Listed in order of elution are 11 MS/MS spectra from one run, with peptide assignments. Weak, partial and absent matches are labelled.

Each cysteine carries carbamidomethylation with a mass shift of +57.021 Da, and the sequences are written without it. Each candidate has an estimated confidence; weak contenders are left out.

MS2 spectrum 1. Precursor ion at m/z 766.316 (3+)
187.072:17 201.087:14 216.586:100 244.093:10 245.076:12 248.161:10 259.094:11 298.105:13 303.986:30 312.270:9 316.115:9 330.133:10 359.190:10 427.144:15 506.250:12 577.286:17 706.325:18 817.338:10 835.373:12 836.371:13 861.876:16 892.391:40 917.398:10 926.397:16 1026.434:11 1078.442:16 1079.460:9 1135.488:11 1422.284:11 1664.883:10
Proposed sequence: EDAEEAKEEEGGEGEEAEETK as its M+2 isotope 0.99
Elemental formula: C90H139N23O47 | Explained intensity: 56% | Bond coverage: 10 of 20 | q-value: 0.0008 | Order not fixed by the main ion series: E1-D2, E4-E10, G12-E13, T20-K21
Peak assignments:
187.072 17 DA internal
201.087 14 AE internal
216.586 100 unassigned
244.093 10 EGG internal
245.076 12 b2+
248.161 10 y2+
259.094 11 EE internal
298.105 13 b3-H2O+
303.986 30 unassigned
312.270 9 unassigned
316.115 9 b3+
330.133 10 AEE internal
359.190 10 y3-H2O+
427.144 15 b4-H2O+
506.250 12 y4+
577.286 17 y5+
706.325 18 y6+
817.338 10 y15-NH3++
835.373 12 y7+
836.371 13 y7+ 13C
861.876 16 unassigned
892.391 40 y8+
917.398 10 unassigned
926.397 16 unassigned
1026.434 11 unassigned
1078.442 16 y10+
1079.460 9 unassigned
1135.488 11 y11+
1422.284 11 unassigned
1664.883 10 unassigned

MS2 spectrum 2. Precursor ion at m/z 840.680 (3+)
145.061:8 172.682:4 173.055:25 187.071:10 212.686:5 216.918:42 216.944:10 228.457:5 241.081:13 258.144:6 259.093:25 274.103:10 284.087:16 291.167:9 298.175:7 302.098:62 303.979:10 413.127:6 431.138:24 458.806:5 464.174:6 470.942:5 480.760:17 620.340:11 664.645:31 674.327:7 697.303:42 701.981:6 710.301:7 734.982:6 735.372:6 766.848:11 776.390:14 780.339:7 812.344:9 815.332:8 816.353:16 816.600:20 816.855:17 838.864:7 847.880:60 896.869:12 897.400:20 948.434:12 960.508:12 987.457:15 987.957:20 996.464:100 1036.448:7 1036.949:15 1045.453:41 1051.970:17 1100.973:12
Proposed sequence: DGEEPTVYS[+79.9663]DEEEPKDESTRK 0.98
Elemental formula: C100H155N26O48P | Explained intensity: 60% | Bond coverage: 9 of 20 | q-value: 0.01 | Order not fixed by the main ion series: D1-G2, P5-V7, S9-D10, P14-K15, E17-K21
Peak assignments:
145.061 8 a2+
172.682 4 unassigned
173.055 25 b2+
187.071 10 GE internal
212.686 5 unassigned
216.918 42 unassigned
216.944 10 unassigned
228.457 5 unassigned
241.081 13 EE-H2O internal
258.144 6 unassigned
259.093 25 EE internal
274.103 10 a3+
284.087 16 b3-H2O+
291.167 9 unassigned
298.175 7 PTV internal
302.098 62 b3+
303.979 10 unassigned
413.127 6 b4-H2O+
431.138 24 b4+
458.806 5 unassigned
464.174 6 unassigned
470.942 5 unassigned
480.760 17 y8++
620.340 11 y5+
664.645 31 unassigned
674.327 7 y11++
697.303 42 unassigned
701.981 6 unassigned
710.301 7 b7-H2O+
734.982 6 unassigned
735.372 6 y6+
766.848 11 unassigned
776.390 14 unassigned
780.339 7 unassigned
812.344 9 unassigned
815.332 8 y13++
816.353 16 unassigned
816.600 20 unassigned
816.855 17 unassigned
838.864 7 unassigned
847.880 60 y14-H3PO4++
896.869 12 y14++
897.400 20 y15-H3PO4++
948.434 12 unassigned
960.508 12 y8+
987.457 15 unassigned
987.957 20 unassigned
996.464 100 y17-H3PO4++
1036.448 7 y17-H2O++
1036.949 15 y17-NH3++
1045.453 41 y17++
1051.970 17 unassigned
1100.973 12 y18-H2O++

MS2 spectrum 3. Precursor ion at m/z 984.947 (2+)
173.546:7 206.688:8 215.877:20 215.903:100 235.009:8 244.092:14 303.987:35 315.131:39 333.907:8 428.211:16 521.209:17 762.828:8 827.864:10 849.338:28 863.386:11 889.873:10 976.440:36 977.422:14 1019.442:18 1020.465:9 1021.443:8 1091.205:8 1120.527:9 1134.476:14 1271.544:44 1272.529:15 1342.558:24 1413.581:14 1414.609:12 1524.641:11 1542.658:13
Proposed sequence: NEAIQAAHDAVAQEGQ[+0.9840]CR 0.95
Elemental formula: C78H125N27O31S | Explained intensity: 55% | Bond coverage: 11 of 17 | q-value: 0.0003 | Order not fixed by the main ion series: N1-E2, A12-E14, G15-R18
Peak assignments:
173.546 7 unassigned
206.688 8 unassigned
215.877 20 unassigned
215.903 100 unassigned
235.009 8 unassigned
244.092 14 b2+
303.987 35 unassigned
315.131 39 b3+
333.907 8 unassigned
428.211 16 b4+
521.209 17 y4+
762.828 8 y14-NH3++
827.864 10 y15++
849.338 28 y7+
863.386 11 y16++
889.873 10 unassigned
976.440 36 parent-NH3++
977.422 14 unassigned
1019.442 18 y9+
1020.465 9 unassigned
1021.443 8 b10+
1091.205 8 unassigned
1120.527 9 b11+
1134.476 14 y10+
1271.544 44 y11+
1272.529 15 unassigned
1342.558 24 y12+
1413.581 14 y13+
1414.609 12 unassigned
1524.641 11 y14-NH3+
1542.658 13 unassigned

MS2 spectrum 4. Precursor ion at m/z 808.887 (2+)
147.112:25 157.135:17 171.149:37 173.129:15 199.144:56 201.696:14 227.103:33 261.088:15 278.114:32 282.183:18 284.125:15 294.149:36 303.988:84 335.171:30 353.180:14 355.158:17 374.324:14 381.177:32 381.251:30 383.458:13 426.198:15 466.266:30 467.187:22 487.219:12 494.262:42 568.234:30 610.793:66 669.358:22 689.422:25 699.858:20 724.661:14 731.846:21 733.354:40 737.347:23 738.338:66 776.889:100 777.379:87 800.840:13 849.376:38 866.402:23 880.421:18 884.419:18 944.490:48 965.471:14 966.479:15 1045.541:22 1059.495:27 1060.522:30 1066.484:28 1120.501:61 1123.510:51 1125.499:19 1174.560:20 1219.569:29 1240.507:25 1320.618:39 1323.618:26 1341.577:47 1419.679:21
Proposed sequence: PGPELGGEFPVQDM[+15.9949]K 0.99
Elemental formula: C71H109N17O24S | Explained intensity: 33% | Bond coverage: 8 of 14 | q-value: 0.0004 | Order not fixed by the main ion series: P1-G2, P3-E4, G7-E8, P10-D13
Peak assignments:
147.112 25 y1+
157.135 17 unassigned
171.149 37 unassigned
173.129 15 unassigned
199.144 56 unassigned
201.696 14 unassigned
227.103 33 unassigned
261.088 15 unassigned
278.114 32 unassigned
282.183 18 unassigned
284.125 15 GPE internal
294.149 36 y2+
303.988 84 unassigned
335.171 30 unassigned
353.180 14 a4+
355.158 17 unassigned
374.324 14 unassigned
381.177 32 b4+
381.251 30 unassigned
383.458 13 unassigned
426.198 15 unassigned
466.266 30 a5+
467.187 22 unassigned
487.219 12 unassigned
494.262 42 b5+
568.234 30 unassigned
610.793 66 unassigned
669.358 22 y6-CH4SO+
689.422 25 unassigned
699.858 20 unassigned
724.661 14 unassigned
731.846 21 y13++
733.354 40 y6+
737.347 23 b8+
738.338 66 unassigned
776.889 100 parent-CH4SO++
777.379 87 unassigned
800.840 13 unassigned
849.376 38 unassigned
866.402 23 b9-H2O+
880.421 18 y7+
884.419 18 b9+
944.490 48 unassigned
965.471 14 unassigned
966.479 15 unassigned
1045.541 22 unassigned
1059.495 27 unassigned
1060.522 30 unassigned
1066.484 28 y9+
1120.501 61 unassigned
1123.510 51 y10+
1125.499 19 unassigned
1174.560 20 unassigned
1219.569 29 y11-NH3+
1240.507 25 unassigned
1320.618 39 unassigned
1323.618 26 b13+
1341.577 47 unassigned
1419.679 21 unassigned

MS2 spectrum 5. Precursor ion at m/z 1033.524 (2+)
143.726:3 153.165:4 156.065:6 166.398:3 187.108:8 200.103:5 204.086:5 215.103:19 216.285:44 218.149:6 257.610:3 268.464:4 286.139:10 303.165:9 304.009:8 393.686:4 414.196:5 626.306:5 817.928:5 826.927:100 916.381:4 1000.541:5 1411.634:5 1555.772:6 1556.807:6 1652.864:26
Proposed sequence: DVAQPPETEVNLANN[+0.9840]AALAK 0.30; alternatively DVAQPPETEVNLAN[+0.9840]NAALAK 0.30; alternatively DVAQPPETEVN[+0.9840]LANNAALAK 0.25; alternatively something unlisted 0.15
Same sequence; the site is what is uncertain.
Peak assignments for the leading candidate:
143.726 3 unassigned
153.165 4 unassigned
156.065 6 unassigned
166.398 3 unassigned
187.108 8 a2+
200.103 5 AQ internal
204.086 5 unassigned
215.103 19 b2+
216.285 44 unassigned
218.149 6 y2+
257.610 3 unassigned
268.464 4 unassigned
286.139 10 b3+
303.165 9 unassigned
304.009 8 unassigned
393.686 4 unassigned
414.196 5 b4+
626.306 5 unassigned
817.928 5 y16-H2O++
826.927 100 y16++
916.381 4 unassigned
1000.541 5 y10+
1411.634 5 unassigned
1555.772 6 unassigned
1556.807 6 unassigned
1652.864 26 y16+

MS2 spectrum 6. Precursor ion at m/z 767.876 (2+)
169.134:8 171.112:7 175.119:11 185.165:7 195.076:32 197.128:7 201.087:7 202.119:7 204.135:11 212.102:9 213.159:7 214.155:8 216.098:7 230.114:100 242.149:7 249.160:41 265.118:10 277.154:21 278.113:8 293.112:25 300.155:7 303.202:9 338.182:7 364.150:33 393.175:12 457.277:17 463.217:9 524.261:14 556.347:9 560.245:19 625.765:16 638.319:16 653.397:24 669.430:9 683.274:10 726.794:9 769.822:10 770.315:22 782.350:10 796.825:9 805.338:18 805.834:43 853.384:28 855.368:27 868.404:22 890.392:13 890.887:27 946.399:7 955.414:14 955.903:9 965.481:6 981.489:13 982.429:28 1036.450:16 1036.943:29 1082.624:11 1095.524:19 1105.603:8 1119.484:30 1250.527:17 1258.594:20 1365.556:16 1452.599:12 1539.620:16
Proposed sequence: LYYNLDDTAYVGK 0.90
Elemental formula: C71H103N15O23 | Explained intensity: 15% | Bond coverage: 6 of 12 | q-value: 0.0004 | Order not fixed by the main ion series: L1-Y2, D6-Y10, G12-K13
Peak assignments:
169.134 8 unassigned
171.112 7 unassigned
175.119 11 unassigned
185.165 7 unassigned
195.076 32 unassigned
197.128 7 unassigned
201.087 7 unassigned
202.119 7 unassigned
204.135 11 y2+
212.102 9 unassigned
213.159 7 unassigned
214.155 8 unassigned
216.098 7 unassigned
230.114 100 unassigned
242.149 7 unassigned
249.160 41 a2+
265.118 10 unassigned
277.154 21 b2+
278.113 8 unassigned
293.112 25 unassigned
300.155 7 unassigned
303.202 9 y3+
338.182 7 unassigned
364.150 33 unassigned
393.175 12 unassigned
457.277 17 unassigned
463.217 9 unassigned
524.261 14 unassigned
556.347 9 unassigned
560.245 19 unassigned
625.765 16 unassigned
638.319 16 unassigned
653.397 24 unassigned
669.430 9 unassigned
683.274 10 unassigned
726.794 9 unassigned
769.822 10 unassigned
770.315 22 unassigned
782.350 10 unassigned
796.825 9 unassigned
805.338 18 unassigned
805.834 43 unassigned
853.384 28 unassigned
855.368 27 unassigned
868.404 22 y8+
890.392 13 unassigned
890.887 27 unassigned
946.399 7 unassigned
955.414 14 unassigned
955.903 9 unassigned
965.481 6 unassigned
981.489 13 y9+
982.429 28 unassigned
1036.450 16 unassigned
1036.943 29 unassigned
1082.624 11 unassigned
1095.524 19 y10+
1105.603 8 unassigned
1119.484 30 unassigned
1250.527 17 unassigned
1258.594 20 y11+
1365.556 16 unassigned
1452.599 12 unassigned
1539.620 16 unassigned

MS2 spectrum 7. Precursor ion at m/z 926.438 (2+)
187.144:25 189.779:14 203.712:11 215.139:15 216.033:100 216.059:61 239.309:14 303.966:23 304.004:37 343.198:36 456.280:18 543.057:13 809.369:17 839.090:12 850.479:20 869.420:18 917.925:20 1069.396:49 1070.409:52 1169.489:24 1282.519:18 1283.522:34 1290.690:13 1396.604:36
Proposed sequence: TLQLLN[+0.9840]VGEEDDGEYR 0.40; alternatively something unlisted 0.60
Peak assignments:
187.144 25 a2+
189.779 14 unassigned
203.712 11 unassigned
215.139 15 b2+
216.033 100 unassigned
216.059 61 unassigned
239.309 14 unassigned
303.966 23 unassigned
304.004 37 unassigned
343.198 36 b3+
456.280 18 b4+
543.057 13 unassigned
809.369 17 unassigned
839.090 12 unassigned
850.479 20 unassigned
869.420 18 unassigned
917.925 20 parent-NH3++
1069.396 49 y9+
1070.409 52 unassigned
1169.489 24 unassigned
1282.519 18 unassigned
1283.522 34 y11+
1290.690 13 unassigned
1396.604 36 y12+

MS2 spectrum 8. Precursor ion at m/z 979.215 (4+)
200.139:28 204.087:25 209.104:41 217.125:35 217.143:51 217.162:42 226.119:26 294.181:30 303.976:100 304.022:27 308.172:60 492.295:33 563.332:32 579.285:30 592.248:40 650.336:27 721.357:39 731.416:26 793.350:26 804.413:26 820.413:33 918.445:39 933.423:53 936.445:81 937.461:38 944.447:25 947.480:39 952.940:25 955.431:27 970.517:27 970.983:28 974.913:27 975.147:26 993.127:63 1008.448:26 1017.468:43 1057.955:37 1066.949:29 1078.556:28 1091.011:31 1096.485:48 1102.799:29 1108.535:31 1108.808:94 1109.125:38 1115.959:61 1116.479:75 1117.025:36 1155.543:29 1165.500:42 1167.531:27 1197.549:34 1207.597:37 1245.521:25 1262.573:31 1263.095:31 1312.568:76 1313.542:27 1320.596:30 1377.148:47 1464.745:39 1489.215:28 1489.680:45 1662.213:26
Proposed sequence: HAEIQAASQPQLDSQEFQ[+0.9840]DSLSDEEYAQIQHLTR 0.45; alternatively HAEIQAASQPQLDSQEFQDSLSDEEYAQ[+0.9840]IQHLTR 0.15; alternatively HAEIQAASQPQLDSQEFQDSLSDEEYAQIQ[+0.9840]HLTR 0.15; alternatively HAEIQAASQPQLDSQEFQDSLSDEEYAQIQHLTR as its M+1 isotope 0.10; alternatively something unlisted 0.15
Peak assignments for the leading candidate:
200.139 28 unassigned
204.087 25 unassigned
209.104 41 b2+
217.125 35 unassigned
217.143 51 unassigned
217.162 42 unassigned
226.119 26 b4++
294.181 30 unassigned
303.976 100 unassigned
304.022 27 unassigned
308.172 60 unassigned
492.295 33 IQHL internal
563.332 32 unassigned
579.285 30 b5+
592.248 40 unassigned
650.336 27 b6+
721.357 39 b7+
731.416 26 unassigned
793.350 26 unassigned
804.413 26 unassigned
820.413 33 unassigned
918.445 39 b9-H2O+
933.423 53 unassigned
936.445 81 b9+
937.461 38 unassigned
944.447 25 y16-NH3++
947.480 39 unassigned
952.940 25 y16++
955.431 27 unassigned
970.517 27 unassigned
970.983 28 unassigned
974.913 27 unassigned
975.147 26 unassigned
993.127 63 unassigned
1008.448 26 unassigned
1017.468 43 y17++
1057.955 37 unassigned
1066.949 29 unassigned
1078.556 28 unassigned
1091.011 31 y18++
1096.485 48 unassigned
1102.799 29 unassigned
1108.535 31 unassigned
1108.808 94 unassigned
1109.125 38 unassigned
1115.959 61 unassigned
1116.479 75 unassigned
1117.025 36 unassigned
1155.543 29 y19++
1165.500 42 unassigned
1167.531 27 unassigned
1197.549 34 b22-H2O++
1207.597 37 unassigned
1245.521 25 unassigned
1262.573 31 unassigned
1263.095 31 y21++
1312.568 76 unassigned
1313.542 27 unassigned
1320.596 30 y22++
1377.148 47 y23++
1464.745 39 unassigned
1489.215 28 unassigned
1489.680 45 y25++
1662.213 26 unassigned

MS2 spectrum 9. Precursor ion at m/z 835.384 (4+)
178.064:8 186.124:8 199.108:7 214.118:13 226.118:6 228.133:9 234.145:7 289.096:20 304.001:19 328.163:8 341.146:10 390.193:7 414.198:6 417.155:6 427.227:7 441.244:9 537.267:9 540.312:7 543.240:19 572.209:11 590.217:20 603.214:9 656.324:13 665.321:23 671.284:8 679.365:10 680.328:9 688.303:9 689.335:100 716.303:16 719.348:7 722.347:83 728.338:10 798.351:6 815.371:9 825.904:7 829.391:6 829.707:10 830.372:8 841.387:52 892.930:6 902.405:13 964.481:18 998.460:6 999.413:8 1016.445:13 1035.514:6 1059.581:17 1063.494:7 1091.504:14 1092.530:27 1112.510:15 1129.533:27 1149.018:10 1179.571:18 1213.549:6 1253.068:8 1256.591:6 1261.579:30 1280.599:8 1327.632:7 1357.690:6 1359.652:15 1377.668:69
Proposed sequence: CQQEGLVPQDGPEDERDHWQQFYFLSK as its M+2 isotope 0.90
Elemental formula: C147H210N40O48S | Explained intensity: 21% | Bond coverage: 8 of 26 | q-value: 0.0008 | Order not fixed by the main ion series: C1-Q2, E4-G5, P8-Q9, G11-L25, S26-K27
Peak assignments:
178.064 8 unassigned
186.124 8 unassigned
199.108 7 unassigned
214.118 13 unassigned
226.118 6 unassigned
228.133 9 unassigned
234.145 7 y2+
289.096 20 b2+
304.001 19 unassigned
328.163 8 unassigned
341.146 10 PQD internal
390.193 7 unassigned
414.198 6 unassigned
417.155 6 b3+
427.227 7 unassigned
441.244 9 unassigned
537.267 9 unassigned
540.312 7 unassigned
543.240 19 unassigned
572.209 11 unassigned
590.217 20 unassigned
603.214 9 b5+
656.324 13 unassigned
665.321 23 unassigned
671.284 8 unassigned
679.365 10 unassigned
680.328 9 unassigned
688.303 9 unassigned
689.335 100 unassigned
716.303 16 b6+
719.348 7 unassigned
722.347 83 unassigned
728.338 10 unassigned
798.351 6 b7-NH3+
815.371 9 b7+
825.904 7 unassigned
829.391 6 unassigned
829.707 10 unassigned
830.372 8 parent-H2O++++
841.387 52 y20+++
892.930 6 unassigned
902.405 13 unassigned
964.481 18 unassigned
998.460 6 unassigned
999.413 8 unassigned
1016.445 13 unassigned
1035.514 6 unassigned
1059.581 17 unassigned
1063.494 7 unassigned
1091.504 14 y17++
1092.530 27 unassigned
1112.510 15 unassigned
1129.533 27 unassigned
1149.018 10 y18++
1179.571 18 unassigned
1213.549 6 unassigned
1253.068 8 y20-NH3++
1256.591 6 unassigned
1261.579 30 y20++
1280.599 8 unassigned
1327.632 7 unassigned
1357.690 6 unassigned
1359.652 15 unassigned
1377.668 69 unassigned

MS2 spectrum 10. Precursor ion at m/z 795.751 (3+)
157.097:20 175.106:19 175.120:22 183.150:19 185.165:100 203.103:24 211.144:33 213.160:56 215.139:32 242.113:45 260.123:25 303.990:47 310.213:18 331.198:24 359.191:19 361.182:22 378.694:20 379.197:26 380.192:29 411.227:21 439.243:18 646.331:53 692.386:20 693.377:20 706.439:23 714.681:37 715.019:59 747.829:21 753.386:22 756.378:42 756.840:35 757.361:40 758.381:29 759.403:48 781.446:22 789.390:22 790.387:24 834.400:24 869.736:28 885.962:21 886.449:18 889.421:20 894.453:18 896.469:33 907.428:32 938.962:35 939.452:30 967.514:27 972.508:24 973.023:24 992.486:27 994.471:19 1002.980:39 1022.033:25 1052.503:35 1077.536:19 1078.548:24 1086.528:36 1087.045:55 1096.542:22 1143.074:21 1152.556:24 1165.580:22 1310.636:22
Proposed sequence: VLENSAPHLLDVEADSGLLYTK as its M+1 isotope 0.90
Elemental formula: C106H170N26O36 | Explained intensity: 24% | Bond coverage: 10 of 21 | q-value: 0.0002 | Order not fixed by the main ion series: N4-A6, P7-L10, D11-V12, S16-L19, Y20-K22
Peak assignments:
157.097 20 unassigned
175.106 19 unassigned
175.120 22 unassigned
183.150 19 unassigned
185.165 100 a2+
203.103 24 unassigned
211.144 33 unassigned
213.160 56 b2+
215.139 32 unassigned
242.113 45 unassigned
260.123 25 unassigned
303.990 47 unassigned
310.213 18 unassigned
331.198 24 unassigned
359.191 19 unassigned
361.182 22 unassigned
378.694 20 unassigned
379.197 26 unassigned
380.192 29 unassigned
411.227 21 y3+
439.243 18 unassigned
646.331 53 unassigned
692.386 20 unassigned
693.377 20 unassigned
706.439 23 unassigned
714.681 37 unassigned
715.019 59 unassigned
747.829 21 unassigned
753.386 22 unassigned
756.378 42 unassigned
756.840 35 unassigned
757.361 40 unassigned
758.381 29 unassigned
759.403 48 unassigned
781.446 22 y7+
789.390 22 unassigned
790.387 24 unassigned
834.400 24 unassigned
869.736 28 unassigned
885.962 21 y16++
886.449 18 unassigned
889.421 20 unassigned
894.453 18 unassigned
896.469 33 y8+
907.428 32 unassigned
938.962 35 unassigned
939.452 30 unassigned
967.514 27 y9+
972.508 24 unassigned
973.023 24 unassigned
992.486 27 unassigned
994.471 19 unassigned
1002.980 39 unassigned
1022.033 25 y19++
1052.503 35 unassigned
1077.536 19 y20-H2O++
1078.548 24 y10-H2O+
1086.528 36 y20++
1087.045 55 unassigned
1096.542 22 y10+
1143.074 21 y21++
1152.556 24 unassigned
1165.580 22 unassigned
1310.636 22 y12+

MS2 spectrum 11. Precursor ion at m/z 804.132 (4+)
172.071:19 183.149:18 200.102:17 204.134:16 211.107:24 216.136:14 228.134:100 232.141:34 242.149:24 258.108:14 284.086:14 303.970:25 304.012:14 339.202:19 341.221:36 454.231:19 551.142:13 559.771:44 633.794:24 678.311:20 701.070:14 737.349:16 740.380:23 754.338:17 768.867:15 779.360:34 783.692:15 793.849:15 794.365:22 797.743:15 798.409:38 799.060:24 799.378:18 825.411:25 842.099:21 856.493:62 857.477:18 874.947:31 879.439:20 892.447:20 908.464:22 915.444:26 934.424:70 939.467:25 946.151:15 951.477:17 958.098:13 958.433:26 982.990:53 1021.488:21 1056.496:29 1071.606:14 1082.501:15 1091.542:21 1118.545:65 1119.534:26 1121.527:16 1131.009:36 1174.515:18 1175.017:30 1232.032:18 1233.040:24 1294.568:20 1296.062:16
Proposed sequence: VQLAPLQDSPPVHEDDRAFEVMDEFDGR as its M+1 isotope 0.90
Elemental formula: C139H210N38O48S | Explained intensity: 32% | Bond coverage: 9 of 27 | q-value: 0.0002 | Order not fixed by the main ion series: V1-Q2, P5-L6, P10-D15, D16-D26, G27-R28
Peak assignments:
172.071 19 unassigned
183.149 18 unassigned
200.102 17 unassigned
204.134 16 unassigned
211.107 24 b2-NH3+
216.136 14 unassigned
228.134 100 b2+
232.141 34 y2+
242.149 24 unassigned
258.108 14 unassigned
284.086 14 unassigned
303.970 25 unassigned
304.012 14 unassigned
339.202 19 PLQ internal
341.221 36 b3+
454.231 19 PLQD internal
551.142 13 unassigned
559.771 44 unassigned
633.794 24 unassigned
678.311 20 unassigned
701.070 14 unassigned
737.349 16 unassigned
740.380 23 unassigned
754.338 17 y19+++
768.867 15 unassigned
779.360 34 unassigned
783.692 15 unassigned
793.849 15 y13++
794.365 22 unassigned
797.743 15 unassigned
798.409 38 unassigned
799.060 24 unassigned
799.378 18 parent-H2O++++
825.411 25 unassigned
842.099 21 unassigned
856.493 62 unassigned
857.477 18 unassigned
874.947 31 unassigned
879.439 20 unassigned
892.447 20 unassigned
908.464 22 unassigned
915.444 26 unassigned
934.424 70 y24+++
939.467 25 unassigned
946.151 15 unassigned
951.477 17 unassigned
958.098 13 y25+++
958.433 26 y25+++ 13C
982.990 53 unassigned
1021.488 21 unassigned
1056.496 29 unassigned
1071.606 14 unassigned
1082.501 15 unassigned
1091.542 21 unassigned
1118.545 65 unassigned
1119.534 26 unassigned
1121.527 16 unassigned
1131.009 36 y19++
1174.515 18 y20++
1175.017 30 y20++ 13C
1232.032 18 y21++
1233.040 24 unassigned
1294.568 20 unassigned
1296.062 16 y22++

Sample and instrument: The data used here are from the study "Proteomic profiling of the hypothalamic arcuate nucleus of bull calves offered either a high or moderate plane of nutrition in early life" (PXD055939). Species: Bos taurus. Sample details: material: hypothalamic arcuate nucleus. The sample was digested using trypsin. For these measurements the instrument was Q Exactive HF and fragmentation was done by HCD.